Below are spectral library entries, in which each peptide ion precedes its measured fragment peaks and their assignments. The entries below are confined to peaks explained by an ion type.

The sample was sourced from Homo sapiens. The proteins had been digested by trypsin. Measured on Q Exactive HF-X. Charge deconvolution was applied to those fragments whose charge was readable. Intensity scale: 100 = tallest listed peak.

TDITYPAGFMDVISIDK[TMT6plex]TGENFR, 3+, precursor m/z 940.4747
(120.081 22.21) (imm(F))
(136.076 41.99) (imm(Y))
(175.119 42.29) (y1)
(189.087 27.66) (a2)
(217.082 95.23) (b2)
(226.119 51.28) (int(PAG))
(230.171 82.84) (whole tag)
(312.156 36.75) (b3-H2O)
(330.167 38.14) (b3)
(373.188 29.64) (int(PAGF))
(413.204 68.95) (b4-H2O)
(431.215 27.96) (b4)
(436.231 17.57) (y3)
(504.229 10.43) (int(PAGFM))
(619.256 34.48) (int(PAGFMD))
(622.297 10.15) (y5)
(1080.603 100.00) (y7)
(1195.630 25.28) (y8)
(1308.714 12.70) (y9)
(1395.746 57.24) (y10)
(1508.831 40.18) (y11)
(1607.900 51.62) (y12)
(1722.927 13.21) (y13)
(1853.968 23.47) (y14)
(2058.058 25.21) (y16)
(2129.096 22.53) (y17)
(2226.148 73.38) (y18)
Posterior probability: 0.99

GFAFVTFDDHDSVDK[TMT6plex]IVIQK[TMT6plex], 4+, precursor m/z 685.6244
(101.071 2.53) (imm(Q))
(110.072 24.87) (imm(H))
(120.081 100.00) (imm(F))
(173.129 4.08) (int(VT-CO))
(177.103 78.22) (a2)
(183.113 2.22) (int(VT-H2O))
(191.118 18.24) (int(FA-CO))
(201.124 5.71) (int(VT))
(205.098 52.59) (b2)
(219.113 15.93) (int(FA))
(219.150 11.16) (int(FV-CO))
(221.129 9.82) (int(TF-CO))
(230.171 49.12) (whole tag)
(231.113 4.14) (int(TF-H2O))
(247.145 5.00) (int(FV))
(249.124 2.73) (int(TF))
(253.094 10.61) (int(DH))
(276.135 22.13) (b3)
(368.121 4.53) (int(DDH))
(376.277 21.50) (y1)
(483.148 2.55) (int(DDHD))
(487.309 3.85) (y2-NH3)
(504.336 16.98) (y2)
(1487.961 16.86) (y9)
(1584.964 2.72) (y10-H2O)
(1602.988 16.64) (y10)
(1740.048 12.13) (y11)
(1855.073 4.98) (y12)
(1970.103 6.43) (y13)
(2117.170 2.50) (y14)
(2218.218 7.87) (y15)
Posterior probability: 0.95